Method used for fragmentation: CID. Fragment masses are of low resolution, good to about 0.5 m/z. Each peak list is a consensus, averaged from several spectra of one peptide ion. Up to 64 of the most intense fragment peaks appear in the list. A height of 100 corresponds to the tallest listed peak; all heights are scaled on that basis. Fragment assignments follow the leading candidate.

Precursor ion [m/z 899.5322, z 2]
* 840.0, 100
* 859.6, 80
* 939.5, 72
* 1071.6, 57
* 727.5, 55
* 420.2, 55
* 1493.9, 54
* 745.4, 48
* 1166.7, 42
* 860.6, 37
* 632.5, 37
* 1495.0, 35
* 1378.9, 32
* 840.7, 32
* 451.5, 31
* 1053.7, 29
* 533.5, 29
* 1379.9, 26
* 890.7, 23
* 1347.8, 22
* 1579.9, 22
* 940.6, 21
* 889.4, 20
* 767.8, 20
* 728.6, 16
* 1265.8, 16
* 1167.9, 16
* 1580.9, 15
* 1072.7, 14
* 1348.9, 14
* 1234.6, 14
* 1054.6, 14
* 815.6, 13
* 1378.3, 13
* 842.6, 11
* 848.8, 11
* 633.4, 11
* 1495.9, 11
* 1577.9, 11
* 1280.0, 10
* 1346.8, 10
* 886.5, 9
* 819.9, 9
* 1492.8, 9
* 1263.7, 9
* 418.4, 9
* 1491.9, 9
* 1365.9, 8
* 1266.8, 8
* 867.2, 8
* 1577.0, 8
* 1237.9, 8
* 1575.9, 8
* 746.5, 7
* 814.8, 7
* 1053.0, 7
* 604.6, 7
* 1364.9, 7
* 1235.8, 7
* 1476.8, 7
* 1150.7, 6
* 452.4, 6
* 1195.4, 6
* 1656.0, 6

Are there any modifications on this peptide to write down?
Reportable modification: yes; an iTRAQ 8-plex tag on the N-terminus and an iTRAQ 8-plex tag on K10.

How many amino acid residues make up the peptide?
Number of residues: 10.

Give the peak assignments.
451.5 y1, 727.5 y3, 842.6 y4, 939.5 y5, 1053.7 y6, 1166.7 y7, 1265.8 y8, 1378.9 y9, 420.2 b1, 533.5 b2, 632.5 b3, 745.4 b4, 859.6 b5, 1071.6 b7, 1234.6 b8, 1347.8 b9, 604.6 a3, 890.7 prec-18^2+, 452.4 y1 isotope, 633.4 b3 isotope, 728.6 y3 isotope, 746.5 b4 isotope, 860.6 b5 isotope, 940.6 y5 isotope, 1072.7 b7 isotope, 1167.9 y7 isotope, 1266.8 y8 isotope, 1348.9 b9 isotope, 1379.9 y9 isotope

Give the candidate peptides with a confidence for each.
[iTRAQ8plex]-DLVLNPDYLK[iTRAQ8plex]
Estimated confidence: almost certain

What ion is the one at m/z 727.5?
You are looking at y3 at m/z 727.5, which corresponds to the last 3 residues (YLK), charge 1+.

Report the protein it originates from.
Red chlorophyll catabolite reductase, chloroplastic (RCCR, Q8LDU4), residues 174 to 183.

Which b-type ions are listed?
b1, b2, b3, b4, b5, b7, b8 and b9.